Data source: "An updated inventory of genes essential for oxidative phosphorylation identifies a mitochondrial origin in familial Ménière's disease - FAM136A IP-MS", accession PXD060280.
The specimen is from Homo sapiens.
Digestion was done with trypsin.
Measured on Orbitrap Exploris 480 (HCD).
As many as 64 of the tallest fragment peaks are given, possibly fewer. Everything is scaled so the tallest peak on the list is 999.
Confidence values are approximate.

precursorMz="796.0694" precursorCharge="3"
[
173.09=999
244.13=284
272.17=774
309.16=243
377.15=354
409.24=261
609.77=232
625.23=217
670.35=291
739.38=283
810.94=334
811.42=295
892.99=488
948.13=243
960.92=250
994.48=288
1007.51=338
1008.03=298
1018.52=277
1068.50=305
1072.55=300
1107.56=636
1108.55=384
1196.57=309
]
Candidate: TAAENDFVTLKKDVDNAYMIK
Match confidence: 90%
Next best: nothing close
Mods: none; Mass error: -0.9 ppm; Bonds covered: 6 of 20; Protein: Keratin, type II cytoskeletal 2 epidermal (KRT2, P35908); Residues: 276-296; Protein's organism: Homo sapiens
Assigned peaks: b2 = 173.09, b3 = 244.13, internal NDF = 377.15, y6 = 739.38, y14-NH3^2+ = 810.94, y15^2+ = 892.99, y17^2+ = 1007.51, y9 = 1068.50, y19^2+ = 1107.56